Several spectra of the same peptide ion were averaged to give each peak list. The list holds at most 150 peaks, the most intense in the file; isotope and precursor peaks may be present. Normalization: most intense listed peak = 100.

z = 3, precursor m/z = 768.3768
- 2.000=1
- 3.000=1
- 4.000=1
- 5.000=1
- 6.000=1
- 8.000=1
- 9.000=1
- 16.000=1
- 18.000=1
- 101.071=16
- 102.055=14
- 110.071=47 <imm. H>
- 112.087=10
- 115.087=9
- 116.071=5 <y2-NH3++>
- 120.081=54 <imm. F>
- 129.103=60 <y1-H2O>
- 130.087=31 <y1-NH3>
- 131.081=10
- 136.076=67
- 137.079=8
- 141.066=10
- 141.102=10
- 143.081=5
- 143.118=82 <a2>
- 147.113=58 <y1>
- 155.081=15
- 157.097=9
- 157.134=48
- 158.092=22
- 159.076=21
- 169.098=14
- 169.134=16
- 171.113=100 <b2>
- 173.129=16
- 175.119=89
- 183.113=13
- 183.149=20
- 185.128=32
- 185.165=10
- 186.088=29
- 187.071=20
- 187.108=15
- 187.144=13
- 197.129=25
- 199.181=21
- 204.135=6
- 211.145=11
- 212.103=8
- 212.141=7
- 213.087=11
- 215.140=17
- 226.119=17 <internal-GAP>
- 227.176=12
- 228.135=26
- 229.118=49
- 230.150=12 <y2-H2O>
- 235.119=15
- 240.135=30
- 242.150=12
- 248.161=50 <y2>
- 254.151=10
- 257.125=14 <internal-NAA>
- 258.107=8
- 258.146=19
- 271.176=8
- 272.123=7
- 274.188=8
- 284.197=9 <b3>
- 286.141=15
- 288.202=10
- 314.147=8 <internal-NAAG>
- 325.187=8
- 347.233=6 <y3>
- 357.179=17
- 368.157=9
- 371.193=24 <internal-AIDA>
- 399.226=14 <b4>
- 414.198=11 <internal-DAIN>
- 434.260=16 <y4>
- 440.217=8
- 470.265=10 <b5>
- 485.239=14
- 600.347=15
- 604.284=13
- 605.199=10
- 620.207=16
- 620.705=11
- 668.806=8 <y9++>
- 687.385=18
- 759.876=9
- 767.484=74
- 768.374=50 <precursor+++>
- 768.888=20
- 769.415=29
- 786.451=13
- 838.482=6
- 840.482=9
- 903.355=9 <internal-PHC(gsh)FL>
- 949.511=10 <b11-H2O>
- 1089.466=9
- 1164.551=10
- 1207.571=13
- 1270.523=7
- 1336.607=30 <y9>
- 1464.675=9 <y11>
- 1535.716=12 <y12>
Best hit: VAIDAINAAGAPHC(gsh)FLSVTK (confident)
Calculated monoisotopic mass: 2302.1086 Da | Explained intensity: 38% | Residues whose order the peaks leave open: V1-A2, I6-A8, G10-A11, P12-L16

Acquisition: The sample was obtained from Escherichia coli. Peptides were fragmented with HCD.